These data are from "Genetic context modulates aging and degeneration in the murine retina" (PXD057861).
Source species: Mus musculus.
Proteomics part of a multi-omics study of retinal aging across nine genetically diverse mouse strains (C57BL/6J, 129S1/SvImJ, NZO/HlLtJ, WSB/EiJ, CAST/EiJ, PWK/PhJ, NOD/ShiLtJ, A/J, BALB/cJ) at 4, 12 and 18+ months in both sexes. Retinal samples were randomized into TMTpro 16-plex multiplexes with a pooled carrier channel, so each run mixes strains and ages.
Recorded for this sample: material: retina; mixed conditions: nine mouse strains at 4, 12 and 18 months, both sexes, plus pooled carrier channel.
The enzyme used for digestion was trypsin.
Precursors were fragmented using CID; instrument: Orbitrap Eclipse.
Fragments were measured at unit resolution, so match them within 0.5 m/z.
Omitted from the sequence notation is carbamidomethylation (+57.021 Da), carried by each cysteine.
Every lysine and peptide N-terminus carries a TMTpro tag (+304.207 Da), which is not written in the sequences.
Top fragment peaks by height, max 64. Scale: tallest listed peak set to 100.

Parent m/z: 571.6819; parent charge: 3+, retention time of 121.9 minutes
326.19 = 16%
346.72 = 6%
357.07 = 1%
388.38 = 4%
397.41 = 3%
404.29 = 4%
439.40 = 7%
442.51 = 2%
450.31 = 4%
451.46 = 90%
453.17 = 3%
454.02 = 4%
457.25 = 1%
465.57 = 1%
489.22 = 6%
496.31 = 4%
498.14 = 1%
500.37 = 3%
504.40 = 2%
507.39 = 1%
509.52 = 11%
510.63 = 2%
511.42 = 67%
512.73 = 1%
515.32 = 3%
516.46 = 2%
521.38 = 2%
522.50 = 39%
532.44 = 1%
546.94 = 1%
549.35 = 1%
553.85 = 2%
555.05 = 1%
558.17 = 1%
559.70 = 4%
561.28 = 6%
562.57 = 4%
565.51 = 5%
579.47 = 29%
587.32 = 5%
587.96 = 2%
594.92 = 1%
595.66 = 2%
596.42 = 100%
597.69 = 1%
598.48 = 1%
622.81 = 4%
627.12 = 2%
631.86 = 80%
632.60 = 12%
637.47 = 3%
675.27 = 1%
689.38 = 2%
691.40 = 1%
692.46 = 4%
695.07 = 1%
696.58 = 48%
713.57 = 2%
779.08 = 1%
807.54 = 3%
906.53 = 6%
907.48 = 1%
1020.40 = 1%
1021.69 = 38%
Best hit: FIMPLDLGAK [99%]
PTMs: only the fixed ones | Elemental formula: C68[13C]14H135N13[15N]4O19S | Share of listed intensity explained: 79% | Bond coverage: 7 of 9 | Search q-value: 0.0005 | Protein: D-2-hydroxyglutarate dehydrogenase, mitochondrial (D2hgdh, Q8CIM3) | Protein positions: 200-209 | Measured neutral mass: 1712.024 Da | Cleavage: one end was not made by the enzyme | Order not shown by the fragments: F1-I2, P4-L5
Fragment annotation:
mz,ion
404.29,y5^2
451.46,y1
454.02,b5^2
509.52,y7^2
511.42,b6^2
522.50,y2
562.57,y3-NH3
565.51,b2
579.47,y3
596.42,b8^2
631.86,b9^2 or y9^2
692.46,y4
696.58,b3
807.54,y5
906.53,b5
907.48,b5 isotope
1021.69,b6